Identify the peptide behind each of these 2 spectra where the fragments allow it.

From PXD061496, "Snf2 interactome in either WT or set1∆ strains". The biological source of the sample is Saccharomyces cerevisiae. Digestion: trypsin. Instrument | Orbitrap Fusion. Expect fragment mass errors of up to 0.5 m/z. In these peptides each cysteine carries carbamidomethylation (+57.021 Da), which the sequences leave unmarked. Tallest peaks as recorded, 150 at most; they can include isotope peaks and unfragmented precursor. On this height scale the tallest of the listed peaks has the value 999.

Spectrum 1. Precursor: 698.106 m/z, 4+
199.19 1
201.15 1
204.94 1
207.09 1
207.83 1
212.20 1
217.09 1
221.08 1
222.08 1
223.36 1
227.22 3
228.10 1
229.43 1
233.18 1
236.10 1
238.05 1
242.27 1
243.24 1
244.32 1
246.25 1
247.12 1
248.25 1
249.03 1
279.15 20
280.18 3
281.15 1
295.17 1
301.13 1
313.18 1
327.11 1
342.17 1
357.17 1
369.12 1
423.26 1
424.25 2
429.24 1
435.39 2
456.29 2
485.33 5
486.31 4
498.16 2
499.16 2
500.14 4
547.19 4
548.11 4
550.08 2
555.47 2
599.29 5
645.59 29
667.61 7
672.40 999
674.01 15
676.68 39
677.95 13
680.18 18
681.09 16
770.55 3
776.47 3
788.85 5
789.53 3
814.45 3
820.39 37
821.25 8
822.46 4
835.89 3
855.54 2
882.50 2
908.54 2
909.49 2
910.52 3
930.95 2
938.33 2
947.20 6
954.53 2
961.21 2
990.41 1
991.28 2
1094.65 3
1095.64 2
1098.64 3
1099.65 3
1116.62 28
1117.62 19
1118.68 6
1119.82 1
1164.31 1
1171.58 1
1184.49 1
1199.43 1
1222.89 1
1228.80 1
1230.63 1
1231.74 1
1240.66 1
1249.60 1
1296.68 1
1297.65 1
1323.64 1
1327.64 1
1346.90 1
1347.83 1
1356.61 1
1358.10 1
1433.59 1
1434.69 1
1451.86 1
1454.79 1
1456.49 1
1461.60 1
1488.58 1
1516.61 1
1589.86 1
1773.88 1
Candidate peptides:
* FLDGQIALLKKMSN(deam)IDFQYDDSVK - doubtful
* FLDGQIALLKKMSNIDFQ(deam)YDDSVK - doubtful
* FLDGQ(deam)IALLKKMSNIDFQYDDSVK - doubtful
Positional isomers that this scan does not fully resolve.
Measured neutral mass: 2788.395 Da
Peak annotations for the first candidate: y11++ = 672.40, y9+ = 1116.62, y9+ iso1 = 1117.62

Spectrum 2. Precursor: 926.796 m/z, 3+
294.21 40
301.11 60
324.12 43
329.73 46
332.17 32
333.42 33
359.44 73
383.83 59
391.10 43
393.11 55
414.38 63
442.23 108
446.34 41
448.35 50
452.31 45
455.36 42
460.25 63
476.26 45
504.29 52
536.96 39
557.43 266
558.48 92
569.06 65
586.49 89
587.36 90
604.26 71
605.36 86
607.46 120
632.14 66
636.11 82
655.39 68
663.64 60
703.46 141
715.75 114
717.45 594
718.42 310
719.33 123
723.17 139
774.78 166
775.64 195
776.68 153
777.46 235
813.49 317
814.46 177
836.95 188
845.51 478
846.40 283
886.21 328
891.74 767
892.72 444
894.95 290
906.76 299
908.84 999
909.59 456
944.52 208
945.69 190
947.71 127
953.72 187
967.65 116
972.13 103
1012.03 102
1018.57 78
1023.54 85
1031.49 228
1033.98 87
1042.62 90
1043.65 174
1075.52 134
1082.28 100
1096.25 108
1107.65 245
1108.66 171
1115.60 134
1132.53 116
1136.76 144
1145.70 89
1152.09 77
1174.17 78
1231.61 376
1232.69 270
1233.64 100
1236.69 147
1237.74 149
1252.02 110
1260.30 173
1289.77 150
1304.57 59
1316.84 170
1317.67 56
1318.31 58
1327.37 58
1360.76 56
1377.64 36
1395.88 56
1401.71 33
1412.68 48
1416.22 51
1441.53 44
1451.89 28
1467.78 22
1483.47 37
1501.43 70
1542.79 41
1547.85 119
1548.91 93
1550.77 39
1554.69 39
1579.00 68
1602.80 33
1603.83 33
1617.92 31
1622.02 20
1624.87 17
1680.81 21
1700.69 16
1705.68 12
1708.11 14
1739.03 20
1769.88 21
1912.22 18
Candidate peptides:
* SKFM(ox)TN(deam)STAFVPTIEYVQCPTVIK - fairly confident
Molecular formula: C125H196N28O39S2
Explained intensity: 42%
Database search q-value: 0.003
Species: Saccharomyces cerevisiae
Measured neutral mass: 2777.366 Da
Stretches of unproven order: S1-S7, T8-F10, P12-T13, T21-V22
Peak annotations: b16-H2O++ = 908.84, y6+ = 717.45, y7+ = 845.51, b11+ = 1231.61, b7+ = 813.49, y6+ iso1 = 718.42, y7+ iso1 = 846.40, b11+ iso1 = 1232.69, y5+ = 557.43, y9+ = 1107.65, b18++ = 1031.49, y8+ = 944.52, b7+ iso1 = 814.46, b22++ = 1260.30, y9+ iso1 = 1108.66, b23++ = 1316.84, y13++ = 774.78, y10+ = 1236.69, b10-NH3+ = 1115.60, y13+ = 1547.85, b10+ = 1132.53, b17++ = 967.65, b13++ = 715.75, y13+ iso1 = 1548.91, y5+ iso1 = 558.48, y4+ = 460.25, b13-NH3+ = 1412.68, b14+ = 1542.79